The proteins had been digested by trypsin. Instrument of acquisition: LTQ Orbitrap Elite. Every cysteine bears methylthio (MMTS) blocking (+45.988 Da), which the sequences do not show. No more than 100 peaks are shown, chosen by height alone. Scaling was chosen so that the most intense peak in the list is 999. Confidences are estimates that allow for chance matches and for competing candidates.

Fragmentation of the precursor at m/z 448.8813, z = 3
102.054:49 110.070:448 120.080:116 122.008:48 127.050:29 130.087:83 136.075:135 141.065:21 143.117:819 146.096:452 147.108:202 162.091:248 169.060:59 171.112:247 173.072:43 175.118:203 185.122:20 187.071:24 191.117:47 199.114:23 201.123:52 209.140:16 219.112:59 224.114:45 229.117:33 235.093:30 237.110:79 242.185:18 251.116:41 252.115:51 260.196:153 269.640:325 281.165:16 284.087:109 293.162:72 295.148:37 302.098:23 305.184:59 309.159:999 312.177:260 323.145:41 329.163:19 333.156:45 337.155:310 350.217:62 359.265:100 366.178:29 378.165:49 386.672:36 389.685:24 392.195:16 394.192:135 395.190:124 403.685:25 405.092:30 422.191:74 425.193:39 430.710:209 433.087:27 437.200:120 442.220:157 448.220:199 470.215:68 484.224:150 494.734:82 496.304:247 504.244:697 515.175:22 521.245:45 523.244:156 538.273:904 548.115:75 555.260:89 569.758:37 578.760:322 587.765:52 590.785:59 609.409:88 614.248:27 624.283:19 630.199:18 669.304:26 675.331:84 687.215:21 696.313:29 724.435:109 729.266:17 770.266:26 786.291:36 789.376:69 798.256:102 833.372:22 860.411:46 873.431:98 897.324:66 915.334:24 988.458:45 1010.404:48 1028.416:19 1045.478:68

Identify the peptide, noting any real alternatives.
- AVEGDCDIHVLK [99%]

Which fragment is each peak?
260.196 y2, 359.265 y3, 609.409 y5, 724.435 y6, 873.431 y7, 988.458 y8, 494.734 y8^2, 1045.478 y9, 523.244 y9^2, 587.765 y10^2, 171.112 b2, 130.087 y1-NH3, 242.185 y2-H2O, 578.760 y10-H2O^2, 143.117 a2, 284.087 internal EGD-H2O, 302.098 internal EGD, 350.217 internal IHV, 366.178 internal DIH, 515.175 internal CDIH, 102.054 Imm-E, 110.070 Imm-H

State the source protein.
Alpha-2-HS-glycoprotein (AHSG, P12763, Bos taurus), residues 109 to 120.

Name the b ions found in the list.
b2.

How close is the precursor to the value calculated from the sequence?
theoretical_mz=448.8811; error=+0.5 ppm.